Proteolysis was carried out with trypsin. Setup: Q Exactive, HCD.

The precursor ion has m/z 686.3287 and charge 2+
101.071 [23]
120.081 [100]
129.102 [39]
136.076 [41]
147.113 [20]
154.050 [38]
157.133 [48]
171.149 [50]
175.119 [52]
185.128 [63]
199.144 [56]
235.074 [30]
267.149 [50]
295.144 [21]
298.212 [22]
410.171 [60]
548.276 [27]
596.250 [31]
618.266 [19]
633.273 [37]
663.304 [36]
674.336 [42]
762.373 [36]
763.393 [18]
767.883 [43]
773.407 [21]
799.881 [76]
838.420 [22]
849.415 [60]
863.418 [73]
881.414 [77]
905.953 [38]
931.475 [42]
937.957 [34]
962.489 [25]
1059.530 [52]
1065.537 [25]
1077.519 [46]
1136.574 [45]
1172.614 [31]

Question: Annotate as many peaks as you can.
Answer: F immonium at 120.081; y1 at 175.119; a2 at 267.149; b2 at 295.144; b3 at 410.171; y5 at 548.276; y6 at 663.304; y7 at 762.373; y8 at 863.418; y9 at 962.489; y10 at 1077.519

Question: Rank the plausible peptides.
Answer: FFDVTVDTSNAR, 0.99

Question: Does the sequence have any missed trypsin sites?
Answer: There are none.